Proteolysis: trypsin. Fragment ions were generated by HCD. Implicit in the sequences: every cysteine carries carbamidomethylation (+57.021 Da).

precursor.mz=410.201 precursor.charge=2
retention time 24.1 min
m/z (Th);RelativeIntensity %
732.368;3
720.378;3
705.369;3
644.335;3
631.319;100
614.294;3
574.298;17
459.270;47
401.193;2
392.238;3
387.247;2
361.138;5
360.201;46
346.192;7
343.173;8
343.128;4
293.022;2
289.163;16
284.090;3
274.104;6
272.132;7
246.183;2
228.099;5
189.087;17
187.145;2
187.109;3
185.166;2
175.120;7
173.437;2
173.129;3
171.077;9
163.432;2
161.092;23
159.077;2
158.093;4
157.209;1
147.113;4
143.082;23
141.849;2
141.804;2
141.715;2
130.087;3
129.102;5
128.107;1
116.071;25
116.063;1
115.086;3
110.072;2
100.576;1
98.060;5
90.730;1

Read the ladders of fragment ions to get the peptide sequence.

The precursor ion (m/z 410.201, charge 2+) has a neutral mass of 818.387 Da.

The y-ion series, read from the C-terminus, with a start of 19.018 (water plus a proton):
y1 175.120: +156.102 = R
y(n) 289.163: +114.043 = maybe N, or G + G
y(n) 360.201: +71.038 = A
y(n) 459.270: +99.069 = V
y(n) 574.298: +115.028 = D
y(n) 631.319: +57.021 = G
y(n) 732.368: +101.049 = T
Intact peptide (MH+) less the final y ion: 87.03 = S

The b ladder begins at 1.007 (a proton) and is read from the N-terminus:
b2 189.087: +188.080 = perhaps G + M, or S + T (order unknown)
b4 361.138: +172.051 = perhaps D + G (order unknown)

So far the sequence reads STGDVA[114.043]R, with masses in place of the unread parts.

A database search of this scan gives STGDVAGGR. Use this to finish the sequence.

114.043: GG, 114.043 by calculation
The peptide's calculated mass is 818.388 Da.

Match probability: 99%
Fragment annotation:
* 158.09 = y1-NH3
* 159.08 = int. TG
* 161.09 = a2
* 171.08 = b2-H2O
* 175.12 = y1
* 189.09 = b2
* 228.10 = b3-H2O
* 274.10 = int. TGD
* 289.16 = y3
* 343.13 = b4-H2O
* 343.17 = y4-NH3
* 360.20 = y4
* 361.14 = b4
* 459.27 = y5
* 574.30 = y6
* 614.29 = y7-NH3
* 631.32 = y7
* 732.37 = y8